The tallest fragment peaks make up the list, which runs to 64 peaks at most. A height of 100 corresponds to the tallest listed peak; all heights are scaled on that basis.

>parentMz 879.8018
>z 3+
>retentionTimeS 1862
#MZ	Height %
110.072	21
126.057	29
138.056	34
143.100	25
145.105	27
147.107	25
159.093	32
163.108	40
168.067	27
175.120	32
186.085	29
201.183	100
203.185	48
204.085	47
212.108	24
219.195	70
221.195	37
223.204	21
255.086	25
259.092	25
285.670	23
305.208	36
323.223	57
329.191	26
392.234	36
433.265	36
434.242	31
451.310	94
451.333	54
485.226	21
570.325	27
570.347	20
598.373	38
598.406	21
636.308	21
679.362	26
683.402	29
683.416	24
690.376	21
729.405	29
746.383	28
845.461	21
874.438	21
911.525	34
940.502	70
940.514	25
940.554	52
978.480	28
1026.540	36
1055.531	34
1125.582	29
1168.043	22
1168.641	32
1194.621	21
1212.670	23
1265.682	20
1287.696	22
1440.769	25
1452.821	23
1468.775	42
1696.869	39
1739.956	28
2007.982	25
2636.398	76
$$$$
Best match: [iTRAQ8plex]-QHGNAQRGNSASHQNPTPK[iTRAQ8plex]
Probability correct: 0.90
Modified residues: an iTRAQ 8-plex tag on the N-terminus and an iTRAQ 8-plex tag on K19 | Chemical formula: C95[13C]14H177N39[15N]2O35 | Calculated monoisotopic mass: 2636.3741 Da | Error: +3.6 ppm | Share of listed intensity explained: 15% | Cleavages seen: 5 of 18 | Stretches of unproven order: G3-Q6, R7-A11, S12-P18
Peak assignments:
ion	m/z
imm(H)	110.07
b2²⁺	285.67
b1	433.27
y1	451.31
b2	570.33
b6	940.50
y8	1212.67
y9-H2O	1265.68

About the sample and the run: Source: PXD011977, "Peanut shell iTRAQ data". The sample was taken from Arachis hypogaea. Sample conditions: run type: fraction series; material: shell; extract: high-pH reversed-phase peptide fraction; itraq channels: mixed treatment conditions. The peptides come from proteins digested with trypsin. Recorded on TripleTOF 5600.